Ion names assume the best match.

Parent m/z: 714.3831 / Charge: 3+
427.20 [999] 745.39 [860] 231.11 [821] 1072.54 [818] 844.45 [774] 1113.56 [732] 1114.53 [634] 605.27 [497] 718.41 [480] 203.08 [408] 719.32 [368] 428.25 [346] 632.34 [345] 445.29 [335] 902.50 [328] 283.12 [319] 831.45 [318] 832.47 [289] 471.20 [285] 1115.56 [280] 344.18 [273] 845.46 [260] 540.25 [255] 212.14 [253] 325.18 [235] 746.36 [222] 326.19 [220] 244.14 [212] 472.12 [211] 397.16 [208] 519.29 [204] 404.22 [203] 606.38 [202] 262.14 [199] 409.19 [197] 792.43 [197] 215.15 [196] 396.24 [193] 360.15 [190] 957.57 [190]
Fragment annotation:
262.14  y2 +DK
605.27  y5 +TLE
718.41  y6 +L
360.15  y6^2
831.45  y7 +I
902.50  y8 +A
1113.56  y10 +PN
792.43  y15^2
231.11  b2 +TE
344.18  b3 +L
445.29  b4 +T
244.14  y2-H2O
427.20  b4-H2O
540.25  b5-H2O
203.08  a2
428.25  b4-H2O M+1
606.38  y5 M+1
1114.53  y10 M+1
Proposed sequence: TELTIPSGTQPNAILTLEDK, almost certain, 99%
Modifications: none; Molecular formula: C93H157N23O34; Calculated mass: 2140.1263 Da; Error: +0.5 ppm; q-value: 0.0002; Measured neutral mass: 2140.127 Da; Order not fixed by the main ion series: T1-E2, P6-Q10, P11-N12, T16-E18, D19-K20

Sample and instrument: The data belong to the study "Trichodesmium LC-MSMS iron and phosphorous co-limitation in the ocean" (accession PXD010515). The sample originates from Trichodesmium erythraeum IMS101. The sample: strain: IMS101. Cleaved with trypsin. Instrument for these spectra: Orbitrap Fusion. Fragment m/z values are accurate only to about 0.5.